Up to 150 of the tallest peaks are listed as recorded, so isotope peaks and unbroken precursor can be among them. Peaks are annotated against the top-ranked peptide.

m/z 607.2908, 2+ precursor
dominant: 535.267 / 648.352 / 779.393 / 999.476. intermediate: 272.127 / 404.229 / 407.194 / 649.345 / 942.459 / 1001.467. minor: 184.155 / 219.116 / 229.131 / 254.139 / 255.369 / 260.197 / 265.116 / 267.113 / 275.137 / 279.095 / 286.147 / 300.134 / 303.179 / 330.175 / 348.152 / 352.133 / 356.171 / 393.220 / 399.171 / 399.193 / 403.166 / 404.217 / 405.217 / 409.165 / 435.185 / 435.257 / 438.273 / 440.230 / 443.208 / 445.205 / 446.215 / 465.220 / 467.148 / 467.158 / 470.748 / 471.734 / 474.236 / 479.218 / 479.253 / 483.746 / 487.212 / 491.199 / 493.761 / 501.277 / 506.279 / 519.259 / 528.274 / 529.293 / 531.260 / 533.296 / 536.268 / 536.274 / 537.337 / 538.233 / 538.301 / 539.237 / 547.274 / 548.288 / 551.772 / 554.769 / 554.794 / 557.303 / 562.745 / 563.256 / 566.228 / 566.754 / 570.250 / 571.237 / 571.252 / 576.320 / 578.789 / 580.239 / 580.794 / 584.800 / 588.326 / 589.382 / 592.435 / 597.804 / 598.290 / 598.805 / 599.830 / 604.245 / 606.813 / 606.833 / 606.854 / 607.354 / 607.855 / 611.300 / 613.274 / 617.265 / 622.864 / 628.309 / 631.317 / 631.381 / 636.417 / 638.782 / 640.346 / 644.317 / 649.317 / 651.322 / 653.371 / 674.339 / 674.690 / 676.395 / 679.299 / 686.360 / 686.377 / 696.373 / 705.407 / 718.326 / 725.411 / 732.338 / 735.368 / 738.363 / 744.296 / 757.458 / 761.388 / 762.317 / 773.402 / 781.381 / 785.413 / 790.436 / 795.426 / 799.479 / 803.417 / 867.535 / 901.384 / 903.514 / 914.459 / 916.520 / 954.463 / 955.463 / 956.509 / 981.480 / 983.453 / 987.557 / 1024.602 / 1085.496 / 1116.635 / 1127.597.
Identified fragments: 229.131 [y2-NH3], 272.127 [b3], 286.147 [y3-NH3], 303.179 [y3], 352.133 [internal GYM], 404.229 [y4], 407.194 [a4], 435.185 [b4], 465.220 [internal GYML], 471.734 [y8++], 535.267 [y5], 536.268 [y5 13C], 536.274 [y5 13C], 538.233 [a5], 539.237 [internal YMLM], 566.228 [b5], 598.290 [prec-H2O++], 631.317 [y6-NH3], 648.352 [y6], 761.388 [y7-H2O], 779.393 [y7], 942.459 [y8], 981.480 [y9-H2O], 999.476 [y9]
ID: DVGYMLMTGAR (confidence 99%)
Mods: none; Mass error: +3.2 ppm; Matched intensity: 57%; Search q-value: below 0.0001; Protein match: Gliding motility lipoprotein GldK (gldK, A0A3M7L8S6); Protein positions: 429-439; Organism: Chryseobacterium nematophagum; Observed mass: 1212.567 Da; Order taken from the database: D1-V2, G9-R11

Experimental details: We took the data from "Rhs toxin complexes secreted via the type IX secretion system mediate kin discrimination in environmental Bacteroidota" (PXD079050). Taxon: Chryseobacterium nematophagum. Sample conditions: material: culture supernatant (secreted proteins); genotype: wild type; time: overnight culture; extract: TCA precipitation. Protease: trypsin. Data acquired on timsTOF HT.